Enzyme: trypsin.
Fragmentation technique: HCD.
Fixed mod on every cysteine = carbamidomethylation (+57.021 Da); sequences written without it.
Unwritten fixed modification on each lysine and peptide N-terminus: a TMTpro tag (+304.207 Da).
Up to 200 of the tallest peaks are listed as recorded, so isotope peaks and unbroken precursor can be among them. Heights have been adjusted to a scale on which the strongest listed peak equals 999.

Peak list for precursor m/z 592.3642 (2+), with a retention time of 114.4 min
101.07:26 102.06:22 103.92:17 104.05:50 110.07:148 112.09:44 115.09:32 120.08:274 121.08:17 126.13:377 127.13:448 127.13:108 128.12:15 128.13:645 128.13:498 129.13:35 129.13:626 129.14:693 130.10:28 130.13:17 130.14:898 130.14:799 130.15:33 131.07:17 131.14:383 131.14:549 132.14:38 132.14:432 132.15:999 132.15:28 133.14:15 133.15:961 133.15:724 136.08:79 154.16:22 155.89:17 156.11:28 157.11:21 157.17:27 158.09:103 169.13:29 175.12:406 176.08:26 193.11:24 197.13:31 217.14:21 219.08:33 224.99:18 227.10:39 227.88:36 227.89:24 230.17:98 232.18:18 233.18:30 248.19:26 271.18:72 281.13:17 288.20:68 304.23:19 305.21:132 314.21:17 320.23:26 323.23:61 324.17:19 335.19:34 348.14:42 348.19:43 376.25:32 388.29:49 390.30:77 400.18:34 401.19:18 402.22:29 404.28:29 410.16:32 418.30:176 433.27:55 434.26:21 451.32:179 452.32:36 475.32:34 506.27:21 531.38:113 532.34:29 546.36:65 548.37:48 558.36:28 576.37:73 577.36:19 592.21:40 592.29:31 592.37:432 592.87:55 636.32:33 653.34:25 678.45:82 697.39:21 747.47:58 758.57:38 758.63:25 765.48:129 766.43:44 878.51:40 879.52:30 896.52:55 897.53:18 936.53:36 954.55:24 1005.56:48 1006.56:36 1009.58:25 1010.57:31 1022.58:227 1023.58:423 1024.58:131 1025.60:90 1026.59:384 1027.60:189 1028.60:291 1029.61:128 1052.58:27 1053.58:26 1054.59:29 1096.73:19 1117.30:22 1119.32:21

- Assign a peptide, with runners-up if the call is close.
  LLFSMLR (0.99)

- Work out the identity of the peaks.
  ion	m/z
imm. M	104.05
imm. R-NH3	112.09
imm. F	120.08
imm. F M+1	121.08
tag reporter	126.13
tag reporter	127.13
tag reporter	127.13
tag reporter	128.12
tag reporter	128.13
tag reporter	128.13
tag reporter	129.13
tag reporter	129.13
tag reporter	129.14
tag reporter	130.13
tag reporter	130.14
tag reporter	130.14
tag reporter	130.15
tag reporter	131.14
tag reporter	131.14
tag reporter	132.14
tag reporter	132.14
tag reporter	132.15
tag reporter	132.15
tag reporter	133.14
tag reporter	133.15
tag reporter	133.15
y1-H2O	157.11
y1-NH3	158.09
y1	175.12
y2-NH3	271.18
y2	288.20
tag ion	305.21
LFS internal	348.19
a1	390.30
y3-NH3	402.22
b1	418.30
y4	506.27
b2	531.38
parent 2+	592.37
parent 2+ M+1	592.87
y5-NH3	636.32
y5	653.34
b3	678.45
b4-H2O	747.47
b4	765.48
y6	766.43
b5-H2O	878.51
b5-H2O M+1	879.52
b5	896.52
b5 M+1	897.53

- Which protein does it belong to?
  Neurobeachin (NBEA, Q8NFP9, Homo sapiens), residues 197 to 203.

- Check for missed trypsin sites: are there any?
  The peptide contains none.

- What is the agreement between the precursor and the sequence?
  Using the theoretical m/z of 592.3632, one obtains an error of +1.6 ppm.